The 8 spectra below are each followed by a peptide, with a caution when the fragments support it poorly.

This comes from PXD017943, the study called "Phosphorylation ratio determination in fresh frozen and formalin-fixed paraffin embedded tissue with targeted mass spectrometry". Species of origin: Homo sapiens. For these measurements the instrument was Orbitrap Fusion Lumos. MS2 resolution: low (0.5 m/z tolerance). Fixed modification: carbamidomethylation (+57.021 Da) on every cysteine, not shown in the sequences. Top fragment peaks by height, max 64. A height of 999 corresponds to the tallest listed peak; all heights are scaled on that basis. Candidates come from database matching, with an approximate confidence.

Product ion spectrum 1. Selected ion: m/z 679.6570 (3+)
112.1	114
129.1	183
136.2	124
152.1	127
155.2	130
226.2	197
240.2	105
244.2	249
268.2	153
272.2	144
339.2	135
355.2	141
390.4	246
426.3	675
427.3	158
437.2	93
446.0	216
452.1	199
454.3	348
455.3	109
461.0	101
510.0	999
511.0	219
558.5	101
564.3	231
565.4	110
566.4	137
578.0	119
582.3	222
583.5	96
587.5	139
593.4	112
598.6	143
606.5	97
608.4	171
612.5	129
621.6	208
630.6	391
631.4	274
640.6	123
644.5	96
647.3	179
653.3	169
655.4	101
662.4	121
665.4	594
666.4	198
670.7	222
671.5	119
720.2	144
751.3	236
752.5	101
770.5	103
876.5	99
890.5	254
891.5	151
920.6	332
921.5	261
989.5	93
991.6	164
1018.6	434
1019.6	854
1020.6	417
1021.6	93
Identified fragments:
y4	426.3
y5	593.4
y7	751.3
y9	921.5
y10	1018.6
y10^2+	510.0
b4	454.3
b6	608.4
b7	665.4
b9	890.5
b9^2+	446.0
b10	1019.6
b12^2+	587.5
y6-H3PO4	582.3
y7-H3PO4	653.3
y10-H3PO4	920.6
y10-H3PO4^2+	461.0
a1	129.1
a2	226.2
y4 M+1	427.3
b4 M+1	455.3
y6-H3PO4 M+1	583.5
b7 M+1	666.4
y7 M+1	752.5
b9 M+1	891.5
b10 M+1	1020.6
Best candidate: RPAEPGGPQEPGLASS[Phospho]PPGR (highly likely)
Mods: phosphorylation on S16 | Share of listed intensity explained: 57%

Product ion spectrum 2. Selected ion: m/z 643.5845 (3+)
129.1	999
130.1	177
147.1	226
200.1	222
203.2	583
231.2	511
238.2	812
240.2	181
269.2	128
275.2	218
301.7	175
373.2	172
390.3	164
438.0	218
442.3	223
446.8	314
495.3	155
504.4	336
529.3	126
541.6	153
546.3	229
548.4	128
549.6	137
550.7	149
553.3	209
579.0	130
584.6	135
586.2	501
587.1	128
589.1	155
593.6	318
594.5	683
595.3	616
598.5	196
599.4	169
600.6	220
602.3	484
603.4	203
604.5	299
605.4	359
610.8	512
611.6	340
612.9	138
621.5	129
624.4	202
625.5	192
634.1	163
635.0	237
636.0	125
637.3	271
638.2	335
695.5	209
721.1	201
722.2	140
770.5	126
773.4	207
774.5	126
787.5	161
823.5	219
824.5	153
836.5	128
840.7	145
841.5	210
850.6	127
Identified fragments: no assignments
Best candidate: no reliable match

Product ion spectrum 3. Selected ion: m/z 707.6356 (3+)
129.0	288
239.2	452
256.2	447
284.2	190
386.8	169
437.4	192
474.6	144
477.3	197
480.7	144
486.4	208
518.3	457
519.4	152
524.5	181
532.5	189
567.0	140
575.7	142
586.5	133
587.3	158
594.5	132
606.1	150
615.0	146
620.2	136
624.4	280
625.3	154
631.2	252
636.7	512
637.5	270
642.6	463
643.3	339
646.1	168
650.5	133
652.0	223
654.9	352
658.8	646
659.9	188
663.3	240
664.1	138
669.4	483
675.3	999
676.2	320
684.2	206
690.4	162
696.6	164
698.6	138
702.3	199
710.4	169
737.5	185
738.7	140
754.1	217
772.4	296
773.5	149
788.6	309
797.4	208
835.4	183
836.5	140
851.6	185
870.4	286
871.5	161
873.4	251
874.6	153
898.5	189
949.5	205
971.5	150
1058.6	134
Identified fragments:
y2	284.2
y4	518.3
y7	870.4
y8	971.5
y8^2+	486.4
y9	1058.6
b2	256.2
b7	835.4
b8	949.5
b9^2+	532.5
b10^2+	575.7
b12^2+	654.9
y7-H3PO4	772.4
y8-H3PO4	873.4
b2-NH3	239.2
b6-H3PO4	624.4
b7-H3PO4	737.5
b12-H3PO4^2+	606.1
precursor-H3PO4^3+	675.3
y4 M+1	519.4
y7-H3PO4 M+1	773.5
y7 M+1	871.5
y8-H3PO4 M+1	874.6
Best candidate: VRPSS[Phospho]DLNNSTGQS[Phospho]PHHK (more likely than not) or VRPS[Phospho]SDLNNSTGQS[Phospho]PHHK (less likely)
The fragments leave the site open.

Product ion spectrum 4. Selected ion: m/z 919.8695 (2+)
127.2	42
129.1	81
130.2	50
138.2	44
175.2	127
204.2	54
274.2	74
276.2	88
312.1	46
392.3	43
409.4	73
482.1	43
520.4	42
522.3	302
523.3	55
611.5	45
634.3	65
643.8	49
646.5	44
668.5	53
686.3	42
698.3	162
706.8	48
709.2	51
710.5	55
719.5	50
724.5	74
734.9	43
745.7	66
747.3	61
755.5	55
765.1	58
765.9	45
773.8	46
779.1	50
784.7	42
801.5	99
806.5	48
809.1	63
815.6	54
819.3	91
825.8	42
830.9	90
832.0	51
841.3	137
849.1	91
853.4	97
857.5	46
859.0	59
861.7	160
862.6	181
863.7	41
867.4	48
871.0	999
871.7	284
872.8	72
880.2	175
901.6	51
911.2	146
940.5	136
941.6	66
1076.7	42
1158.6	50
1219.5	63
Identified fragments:
y1	175.2
y2	312.1
y3	409.4
y4	522.3
y6	724.5
y7	853.4
b9	819.3
y3-NH3	392.3
y13-H3PO4^2+	698.3
b2-H2O	127.2
b8-H2O	686.3
b9-H2O	801.5
b13-H3PO4	1219.5
a3	204.2
precursor-H3PO4^2+	871.0
precursor-H2O^2+	911.2
y4 M+1	523.3
Best candidate: GSSDGRGSDS[Phospho]ESDLPHR (about even) or GSSDGRGS[Phospho]DSESDLPHR (less likely) or GS[Phospho]SDGRGSDSESDLPHR (less likely) or GSS[Phospho]DGRGSDSESDLPHR (less likely)
The fragments leave the site open.

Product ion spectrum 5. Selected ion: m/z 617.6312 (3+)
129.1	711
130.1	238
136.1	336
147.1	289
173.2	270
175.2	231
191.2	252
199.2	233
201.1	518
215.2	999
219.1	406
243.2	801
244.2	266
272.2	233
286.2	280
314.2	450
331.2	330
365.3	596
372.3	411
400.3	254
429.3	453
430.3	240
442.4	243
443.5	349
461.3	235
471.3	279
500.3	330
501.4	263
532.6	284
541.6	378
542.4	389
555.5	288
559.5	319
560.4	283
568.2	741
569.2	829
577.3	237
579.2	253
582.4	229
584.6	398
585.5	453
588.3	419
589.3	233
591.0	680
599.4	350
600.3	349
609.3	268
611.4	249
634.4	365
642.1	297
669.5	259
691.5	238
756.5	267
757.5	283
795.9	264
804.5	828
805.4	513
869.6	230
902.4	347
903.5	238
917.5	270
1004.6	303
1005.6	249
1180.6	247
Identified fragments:
y1	147.1
y3	331.2
y10^2+	542.4
y11	1180.6
y11^2+	591.0
y12^2+	634.4
y13^3+	461.3
y16^2+	869.6
b2	243.2
b3	372.3
b4	471.3
y1-H2O	129.1
y5-NH3	609.3
y13-H3PO4^2+	642.1
y15-H2O^2+	795.9
a2	215.2
y4-H3PO4 or y8-H3PO4^2+	400.3
Best candidate: IEEVLSPEGSPSKS[Phospho]PSK (about even) or IEEVLSPEGS[Phospho]PSKSPSK (about even) or IEEVLSPEGSPS[Phospho]KSPSK (less likely)
The fragments leave the site open.

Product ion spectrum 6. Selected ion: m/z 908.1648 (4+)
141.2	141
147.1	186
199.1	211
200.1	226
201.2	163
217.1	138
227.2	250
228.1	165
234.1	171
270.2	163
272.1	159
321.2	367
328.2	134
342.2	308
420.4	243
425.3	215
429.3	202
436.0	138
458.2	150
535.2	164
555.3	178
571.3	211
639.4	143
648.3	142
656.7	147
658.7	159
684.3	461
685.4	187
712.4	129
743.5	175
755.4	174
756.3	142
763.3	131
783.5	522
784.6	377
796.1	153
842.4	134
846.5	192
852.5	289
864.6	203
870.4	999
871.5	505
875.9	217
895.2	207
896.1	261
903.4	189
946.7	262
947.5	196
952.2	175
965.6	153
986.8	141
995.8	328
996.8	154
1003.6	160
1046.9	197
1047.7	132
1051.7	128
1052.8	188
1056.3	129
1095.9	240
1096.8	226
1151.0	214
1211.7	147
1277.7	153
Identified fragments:
y1	147.1
y2	234.1
y3	321.2
y4	420.4
y5	535.2
y6	648.3
y9	965.6
y12	1277.7
y12^2+	639.4
y17^2+	952.2
y18^2+	995.8
y20^2+	1095.9
b2	272.1
b3	458.2
b4	555.3
b5	684.3
b6	783.5
b7	870.4
b7^2+	436.0
b10	1211.7
b15^2+	864.6
y16-H3PO4^2+	846.5
y18-H3PO4^2+	946.7
b7-H2O	852.5
a6 or b13-H2O^2+	755.4
b5 M+1	685.4
b7 M+1	871.5
Best candidate: DRWPEVSPEDTQSLSLSEES[Phospho]PSKETSLDVSSK (more likely than not) or DRWPEVSPEDTQSLSLS[Phospho]EESPSKETSLDVSSK (less likely)
The fragments leave the site open.

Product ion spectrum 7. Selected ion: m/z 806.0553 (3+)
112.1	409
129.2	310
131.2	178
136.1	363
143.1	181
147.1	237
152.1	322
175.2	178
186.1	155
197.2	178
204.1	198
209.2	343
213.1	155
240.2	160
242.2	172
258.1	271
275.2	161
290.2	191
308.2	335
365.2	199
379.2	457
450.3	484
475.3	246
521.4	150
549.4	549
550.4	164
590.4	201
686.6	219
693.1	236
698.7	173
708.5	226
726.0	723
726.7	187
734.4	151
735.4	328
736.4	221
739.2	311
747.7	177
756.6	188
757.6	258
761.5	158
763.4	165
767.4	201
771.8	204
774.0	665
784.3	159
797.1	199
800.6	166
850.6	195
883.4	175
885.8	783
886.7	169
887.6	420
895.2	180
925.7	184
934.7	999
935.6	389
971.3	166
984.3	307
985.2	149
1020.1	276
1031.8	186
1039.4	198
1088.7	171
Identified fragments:
y1	147.1
y2	275.2
y4	475.3
y5	590.4
y8	887.6
y13^2+	735.4
y15^2+	850.6
y16^2+	885.8
y17^2+	934.7
y18^2+	984.3
y20^3+	726.0
b2	242.2
b3	379.2
b4	450.3
b5	549.4
y1-H2O	129.2
y2-NH3	258.1
y13-H3PO4^2+	686.6
b5 M+1	550.4
Best candidate: LQHAVPADDGTTRS[Phospho]PSIDSIQK (more likely than not) or LQHAVPADDGTT[Phospho]RSPSIDSIQK (less likely) or LQHAVPADDGT[Phospho]TRSPSIDSIQK (less likely) or LQHAVPADDGTTRSPS[Phospho]IDSIQK (less likely)
The fragments leave the site open.

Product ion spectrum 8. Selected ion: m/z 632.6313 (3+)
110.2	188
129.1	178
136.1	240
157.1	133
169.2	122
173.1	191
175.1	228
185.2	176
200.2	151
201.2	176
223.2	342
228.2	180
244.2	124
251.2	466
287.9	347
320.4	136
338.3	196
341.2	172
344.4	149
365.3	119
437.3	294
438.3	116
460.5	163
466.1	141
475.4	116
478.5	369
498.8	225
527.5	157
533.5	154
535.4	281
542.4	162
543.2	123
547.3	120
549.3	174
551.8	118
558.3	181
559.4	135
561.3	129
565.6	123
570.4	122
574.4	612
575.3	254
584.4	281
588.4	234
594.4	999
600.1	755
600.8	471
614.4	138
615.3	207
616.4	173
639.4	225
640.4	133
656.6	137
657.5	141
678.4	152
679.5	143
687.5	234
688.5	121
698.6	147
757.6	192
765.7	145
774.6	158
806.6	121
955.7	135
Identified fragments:
y1	175.1
y2	338.3
y3	437.3
y4	574.4
y4^2+	287.9
y5	687.5
y5^2+	344.4
b2	251.2
b3	365.3
b4	478.5
b6	678.4
y1-H2O	157.1
y7-H3PO4^2+	460.5
a2	223.2
b5 or y13^3+	549.3
precursor-H3PO4^3+	600.1
Imm-Y	136.1
y3 M+1	438.3
y4 M+1	575.3
y5 M+1	688.5
Best candidate: HLNLAENSS[Phospho]YIHVYR (about even) or HLNLAENS[Phospho]SYIHVYR (about even)
The fragments leave the site open.